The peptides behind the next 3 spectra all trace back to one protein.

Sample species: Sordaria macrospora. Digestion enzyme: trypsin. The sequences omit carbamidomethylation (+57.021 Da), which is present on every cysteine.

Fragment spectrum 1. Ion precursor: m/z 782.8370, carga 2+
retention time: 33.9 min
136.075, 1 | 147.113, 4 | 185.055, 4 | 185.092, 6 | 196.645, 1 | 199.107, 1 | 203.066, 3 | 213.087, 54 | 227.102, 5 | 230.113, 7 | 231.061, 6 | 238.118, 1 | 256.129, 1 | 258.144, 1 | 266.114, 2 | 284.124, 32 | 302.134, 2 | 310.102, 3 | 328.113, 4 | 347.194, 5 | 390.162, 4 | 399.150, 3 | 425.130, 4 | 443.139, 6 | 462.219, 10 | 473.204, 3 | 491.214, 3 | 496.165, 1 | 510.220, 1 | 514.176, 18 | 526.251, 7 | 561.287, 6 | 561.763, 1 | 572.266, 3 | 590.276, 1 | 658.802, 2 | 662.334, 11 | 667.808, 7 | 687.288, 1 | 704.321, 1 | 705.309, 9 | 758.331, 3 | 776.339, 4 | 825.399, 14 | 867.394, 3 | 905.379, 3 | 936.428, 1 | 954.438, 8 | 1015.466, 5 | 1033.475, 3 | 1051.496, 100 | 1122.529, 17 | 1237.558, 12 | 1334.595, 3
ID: DDPDAPEYTVDAEK (very high)
Ion assignments: 1051.496 y9+; 213.087 int DP; 284.124 int PDA; 514.176 b5+; 1122.529 y10+; 825.399 y7+; 1237.558 y11+; 662.334 y6+; 462.219 y4+; 705.309 int PEYTVD; 954.438 y8+; 667.808 y12++; 526.251 y9++; 443.139 b4+; 561.287 y5+; 185.092 int DP-CO; 231.061 b2+; 227.102 int PE; 347.194 y3+; 390.162 int PEY; 425.130 b4-H2O+; 147.113 y1+; 328.113 b3+; 399.150 int DPDA; 1033.475 y9-H2O+; 203.066 a2+; 310.102 b3-H2O+; 491.214 int PEYT; 658.802 y12-H2O++; 199.107 int PE-CO; 136.075 imm(Y); 936.428 y8-H2O+; 258.144 y2-H2O+; 561.763 y10++; 510.220 int PDAPE; 496.165 b5-H2O+

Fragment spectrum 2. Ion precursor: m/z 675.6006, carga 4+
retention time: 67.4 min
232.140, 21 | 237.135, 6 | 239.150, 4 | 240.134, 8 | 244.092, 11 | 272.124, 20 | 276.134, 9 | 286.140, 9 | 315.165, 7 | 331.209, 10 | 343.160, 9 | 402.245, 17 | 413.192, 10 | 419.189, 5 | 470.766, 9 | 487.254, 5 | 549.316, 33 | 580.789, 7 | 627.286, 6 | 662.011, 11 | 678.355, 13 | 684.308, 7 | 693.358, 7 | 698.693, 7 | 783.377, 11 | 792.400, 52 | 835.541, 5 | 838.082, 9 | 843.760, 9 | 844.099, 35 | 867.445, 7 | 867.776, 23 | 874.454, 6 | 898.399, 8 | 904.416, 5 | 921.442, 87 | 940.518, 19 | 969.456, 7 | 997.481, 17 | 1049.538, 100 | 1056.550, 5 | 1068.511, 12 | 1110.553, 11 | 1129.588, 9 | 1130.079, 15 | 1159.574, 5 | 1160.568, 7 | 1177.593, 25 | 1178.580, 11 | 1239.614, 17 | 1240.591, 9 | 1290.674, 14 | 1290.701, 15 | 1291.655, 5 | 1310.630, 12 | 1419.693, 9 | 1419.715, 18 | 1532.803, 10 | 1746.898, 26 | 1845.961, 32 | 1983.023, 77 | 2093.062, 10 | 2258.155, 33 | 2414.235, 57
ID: VADGVFQHVDVLELQKENEFAVGR (very high)
Ion assignments: 1049.538 y9+; 921.442 y8+; 1983.023 y17+; 2414.235 y21+; 792.400 y7+; 549.316 y5+; 2258.155 y19+; 1845.961 y16+; 1746.898 y15+; 1177.593 y10+; 232.140 y2+; 272.124 int DGV; 1419.715 y12+; 402.245 y4+; 1290.674 y11+; 678.355 y6+; 1068.511 b10+; 244.092 int EN; 1532.803 y13+; 2093.062 y18-H2O+; 331.209 y3+; 413.192 int FQH; 276.134 int FQ; 343.160 b4+; 1129.588 y19++; 843.760 y22+++; 286.140 b3+; 580.789 y10-NH3++; 1160.568 y10-NH3+; 315.165 a4+; 867.445 y23+++; 237.135 int HV; 419.189 int DGVF; 1291.655 y23-H2O++; 904.416 y8-NH3+; 1159.574 y10-H2O+

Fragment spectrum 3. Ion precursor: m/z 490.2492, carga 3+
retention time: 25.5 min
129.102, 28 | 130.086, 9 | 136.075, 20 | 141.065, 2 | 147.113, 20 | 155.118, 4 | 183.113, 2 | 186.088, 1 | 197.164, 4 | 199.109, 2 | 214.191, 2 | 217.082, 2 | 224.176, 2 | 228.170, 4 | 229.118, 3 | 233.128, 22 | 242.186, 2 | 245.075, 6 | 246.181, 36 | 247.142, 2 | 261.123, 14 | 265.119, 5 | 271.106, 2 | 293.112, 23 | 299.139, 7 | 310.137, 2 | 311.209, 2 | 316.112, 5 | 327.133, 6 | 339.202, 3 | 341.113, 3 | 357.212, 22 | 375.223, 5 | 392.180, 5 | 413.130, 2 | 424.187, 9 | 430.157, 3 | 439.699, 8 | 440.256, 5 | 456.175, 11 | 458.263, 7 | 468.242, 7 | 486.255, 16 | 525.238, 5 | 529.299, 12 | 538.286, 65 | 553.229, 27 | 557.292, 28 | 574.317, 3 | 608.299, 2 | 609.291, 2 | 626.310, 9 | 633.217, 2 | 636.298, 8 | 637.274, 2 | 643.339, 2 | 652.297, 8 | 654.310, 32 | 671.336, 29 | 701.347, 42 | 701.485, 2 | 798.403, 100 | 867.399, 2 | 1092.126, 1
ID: KIDEANPYYEVK (very high)
Ion assignments: 798.403 y6+; 538.286 y4+; 701.347 y5+; 246.181 y2+; 654.310 b6-NH3+; 671.336 b6+; 129.102 y1-H2O+; 557.292 b5+; 553.229 int PYYE; 293.112 int YE; 357.212 b3+; 233.128 int PY-CO; 136.075 imm(Y); 147.113 y1+; 486.255 b4+; 261.123 int PY; 529.299 a5+; 456.175 int YYE; 424.187 int PYY; 130.086 y1-NH3+; 652.297 int PYYEV; 458.263 a4+; 299.139 int YY-CO; 468.242 b4-H2O+; 327.133 int YY; 245.075 int DE; 392.180 int YEV; 316.112 int DEA; 375.223 y3+; 265.119 int YE-CO; 228.170 y2-H2O+; 229.118 int ID; 339.202 b3-H2O+; 430.157 int DEAN; 217.082 int DE-CO; 224.176 b2-H2O+; 214.191 a2+; 643.339 a6+; 242.186 b2+; 186.088 int AN

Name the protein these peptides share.
Transcription elongation factor Spt6 (SMACR_06525, A0A8S8ZCZ9).

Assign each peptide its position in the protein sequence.
DDPDAPEYTVDAEK (361-374), KIDEANPYYEVK (572-583), VADGVFQHVDVLELQKENEFAVGR (1254-1277).

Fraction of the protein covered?
50 out of 1407 residues (4%).